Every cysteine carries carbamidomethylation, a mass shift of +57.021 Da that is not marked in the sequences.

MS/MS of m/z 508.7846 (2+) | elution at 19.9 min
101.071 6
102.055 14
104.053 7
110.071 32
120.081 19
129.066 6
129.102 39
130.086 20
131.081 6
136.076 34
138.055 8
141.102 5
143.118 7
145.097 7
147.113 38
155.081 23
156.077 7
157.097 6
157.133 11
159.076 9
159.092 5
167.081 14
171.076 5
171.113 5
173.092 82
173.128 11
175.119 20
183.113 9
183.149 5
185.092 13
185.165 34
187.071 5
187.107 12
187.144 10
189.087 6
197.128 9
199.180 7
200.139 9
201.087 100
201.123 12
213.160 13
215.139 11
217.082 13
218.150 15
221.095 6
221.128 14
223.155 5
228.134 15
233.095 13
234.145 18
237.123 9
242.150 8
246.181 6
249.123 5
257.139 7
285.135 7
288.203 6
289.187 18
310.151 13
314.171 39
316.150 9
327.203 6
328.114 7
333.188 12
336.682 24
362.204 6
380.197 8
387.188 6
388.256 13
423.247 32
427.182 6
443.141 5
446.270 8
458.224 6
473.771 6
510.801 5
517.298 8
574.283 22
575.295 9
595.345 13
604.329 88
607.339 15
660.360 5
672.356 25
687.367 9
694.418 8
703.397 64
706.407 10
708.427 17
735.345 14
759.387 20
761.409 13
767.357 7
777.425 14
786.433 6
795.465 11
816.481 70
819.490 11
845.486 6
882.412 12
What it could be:
1) AELVSEVAAK | high, 99%
Error: -0.3 ppm
Share of listed intensity explained: 42%
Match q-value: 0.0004
Residues whose order the peaks leave open: A1-E2
Explained peaks: 102.055 immonium E; 129.102 y1-H2O; 130.086 y1-NH3; 147.113 y1; 173.092 a2; 200.139 y2-H2O; 201.087 b2; 201.123 y2-NH3; 218.150 y2; 242.150 internal-VAA; 289.187 y3; 314.171 b3; 316.150 internal-VSE; 387.188 internal-SEVA; 388.256 y4; 517.298 y5; 604.329 y6; 703.397 y7; 816.481 y8
Probably co-isolated: ATHITFLSK/2 at m/z 509.29, with 234.145 y2; 310.151 b3; 595.345 y5; 708.427 y6; 845.486 y7

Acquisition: The peptides result from digestion with trypsin. The instrument in this experiment was Orbitrap Fusion; ions were fragmented by HCD.